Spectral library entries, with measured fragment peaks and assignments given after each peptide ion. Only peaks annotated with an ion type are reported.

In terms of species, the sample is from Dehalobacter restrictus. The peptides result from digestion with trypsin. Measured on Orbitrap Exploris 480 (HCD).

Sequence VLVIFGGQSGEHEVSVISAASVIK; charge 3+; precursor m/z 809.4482
120.081	6 Imm-F,
129.102	5 y1-H2O,
130.086	3 y1-NH3,
147.113	8 y1,
185.165	67 a2,
213.160	100 b2,
260.197	12 y2,
312.228	44 b3,
326.244	3 int LVI,
359.265	4 y3,
360.228	7 int VIF,
397.317	4 a4,
425.312	5 b4,
446.297	8 y4,
517.334	5 y5,
588.371	4 y6,
670.382	4 y13^2,
675.403	12 y7,
788.487	8 y8,
806.931	5 y16^2,
899.470	9 y18^2,
927.981	33 y19^2,
974.587	14 y10,
992.511	4 y20-H2O^2,
993.009	6 y20-NH3^2,
1001.515	47 y20^2,
1058.057	25 y21^2,
1073.656	8 y11,
1107.592	13 y22^2,
1202.700	7 y12,
1339.760	7 y13
P(correct): 0.99

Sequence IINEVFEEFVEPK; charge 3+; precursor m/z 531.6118
120.081	85 Imm-F,
129.102	17 y1-H2O,
130.086	7 y1-NH3,
147.113	17 y1,
199.181	13 a2,
226.155	14 y2-H2O,
227.176	6 b2,
244.093	14 int NE,
244.166	100 y2,
277.119	9 int FE,
341.218	7 b3,
343.162	10 int NEV,
355.198	18 y3-H2O,
357.177	7 int INE,
470.261	15 b4,
472.276	9 y4,
619.346	11 y5,
748.388	11 y6
P(correct): 0.99

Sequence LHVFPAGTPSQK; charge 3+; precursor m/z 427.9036
110.071	27 Imm-H,
120.081	47 Imm-F,
129.102	32 y1-H2O,
130.086	12 y1-NH3,
147.113	24 y1,
223.156	10 a2,
230.132	32 y4^2,
251.151	59 b2,
257.161	10 y2-H2O,
258.146	16 y2-NH3,
275.172	8 y2,
295.141	12 int PSQ-H2O,
313.150	8 int PSQ,
350.219	78 b3,
362.203	28 y3,
384.205	31 y8-H2O^2,
441.245	9 y4-H2O,
459.256	84 y4,
469.292	17 a4,
497.287	100 b4,
599.315	32 y6-H2O,
617.325	22 y6,
670.352	17 y7-H2O,
722.398	14 b7,
767.405	9 y8-H2O
P(correct): 0.99

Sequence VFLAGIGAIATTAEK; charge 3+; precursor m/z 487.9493
120.081	70 Imm-F,
129.102	25 y1-H2O,
130.086	15 y1-NH3,
143.118	16 int GI-CO,
147.113	30 y1,
157.133	23 int LA-CO,
171.113	10 int GI,
173.092	10 int AT,
185.128	13 int LA,
219.149	38 a2,
228.134	16 int GIG,
233.165	12 int FL-CO,
242.150	23 int LAG,
247.144	26 b2,
261.160	9 int FL,
276.156	13 y2,
347.191	19 y3,
448.240	23 y4,
549.287	48 y5,
602.315	15 y6-H2O,
620.324	100 y6,
729.427	10 b8,
733.409	23 y7,
861.466	22 y9
P(correct): 0.99